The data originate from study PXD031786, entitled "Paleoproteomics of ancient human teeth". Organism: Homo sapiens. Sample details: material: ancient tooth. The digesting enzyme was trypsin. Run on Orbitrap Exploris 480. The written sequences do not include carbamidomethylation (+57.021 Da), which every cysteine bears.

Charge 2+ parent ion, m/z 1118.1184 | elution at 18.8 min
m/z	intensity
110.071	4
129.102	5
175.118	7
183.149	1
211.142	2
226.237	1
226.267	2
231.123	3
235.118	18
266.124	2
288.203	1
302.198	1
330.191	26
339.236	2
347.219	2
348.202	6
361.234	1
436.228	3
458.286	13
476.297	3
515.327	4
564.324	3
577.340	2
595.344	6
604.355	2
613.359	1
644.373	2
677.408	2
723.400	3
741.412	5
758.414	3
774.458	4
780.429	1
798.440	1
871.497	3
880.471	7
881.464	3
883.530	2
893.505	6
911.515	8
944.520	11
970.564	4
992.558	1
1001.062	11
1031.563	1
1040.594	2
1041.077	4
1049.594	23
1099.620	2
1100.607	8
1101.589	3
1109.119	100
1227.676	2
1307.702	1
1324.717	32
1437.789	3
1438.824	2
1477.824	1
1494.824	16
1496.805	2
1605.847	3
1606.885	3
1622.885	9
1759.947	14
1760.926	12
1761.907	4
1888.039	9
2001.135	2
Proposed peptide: HPIKHQGLPQEVLNENLLR
Confidence: 0.99
Competing matches: none in contention
Mods: none
Error: -2.7 ppm
Bond coverage: 17 of 18
Protein match: Alpha-S1-casein (CSN1S1, P02662)
Observed mass: 2234.222 Da
Residues whose order the peaks leave open: N16-L17
Fragment annotation: 110.071 [H immonium]; 175.118 [y1]; 183.149 [PI-CO internal]; 211.142 [PI internal]; 235.118 [b2]; 266.124 [HQ internal]; 288.203 [y2]; 330.191 [b3-H2O]; 339.236 [PIK internal]; 348.202 [b3]; 436.228 [HQGL internal]; 458.286 [b4-H2O]; 476.297 [b4]; 515.327 [y4]; 595.344 [b5-H2O]; 604.355 [PIKHQ internal]; 613.359 [b5]; 644.373 [y5]; 723.400 [b6-H2O]; 741.412 [b6]; 758.414 [y6]; 780.429 [b7-H2O]; 798.440 [b7]; 871.497 [y7]; 880.471 [y15++]; 893.505 [b8-H2O]; 911.515 [b8]; 944.520 [y16++]; 970.564 [y8]; 992.558 [y17-NH3++]; 1001.062 [y17++]; 1040.594 [y18-H2O++]; 1041.077 [y18-NH3++]; 1049.594 [y18++]; 1099.620 [y9]; 1109.119 [precursor-H2O++]; 1227.676 [y10]; 1307.702 [y11-NH3]; 1324.717 [y11]; 1437.789 [y12]; 1477.824 [b13]; 1494.824 [y13]; 1605.847 [y14-NH3]; 1622.885 [y14]; 1759.947 [y15]; 1888.039 [y16]; 2001.135 [y17]